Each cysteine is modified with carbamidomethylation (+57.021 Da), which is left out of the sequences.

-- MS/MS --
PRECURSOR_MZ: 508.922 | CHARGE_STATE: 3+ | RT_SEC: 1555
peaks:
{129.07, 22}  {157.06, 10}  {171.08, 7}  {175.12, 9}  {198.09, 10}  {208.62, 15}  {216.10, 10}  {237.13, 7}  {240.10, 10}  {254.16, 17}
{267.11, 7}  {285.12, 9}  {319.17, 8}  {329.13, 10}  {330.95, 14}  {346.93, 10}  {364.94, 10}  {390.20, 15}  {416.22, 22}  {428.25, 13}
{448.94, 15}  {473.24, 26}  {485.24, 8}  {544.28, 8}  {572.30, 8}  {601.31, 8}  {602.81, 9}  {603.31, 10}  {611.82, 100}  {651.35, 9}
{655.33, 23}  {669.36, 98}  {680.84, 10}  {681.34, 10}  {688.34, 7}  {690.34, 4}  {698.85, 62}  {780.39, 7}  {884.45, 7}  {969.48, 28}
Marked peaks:
175.12,y1
319.17,y3
416.22,y4
208.62,y4^2
473.24,y5
237.13,y5^2
544.28,y6
601.31,y7
688.34,y8
969.48,y11
485.24,y11^2
611.82,y13^2
655.33,y14^2
698.85,y15^2
129.07,b2
216.10,b3
602.81,y13-H2O^2
603.31,y13-NH3^2
690.34,y15-NH3^2
198.09,b3-H2O
285.12,b4-H2O
254.16,internal PR
Best hit: GASSPRPPSSGAGPGSR (prob. 99%)
PTMs: none
Elemental formula: C61H101N23O23
Calculated mass: 1523.7441 Da
Explained intensity: 61%
Cleavages seen: 11 of 16
Source protein: Zinc finger protein 219 (ZNF219, Q9P2Y4)
Protein positions: 590-606
Protein's organism: Homo sapiens
Precursor neutral mass: 1523.744 Da
Residues whose order the peaks leave open: G1-A2, P5-R6, P7-S9, G15-S16

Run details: Biological source: Homo sapiens. The technique used to fragment the peptides was HCD.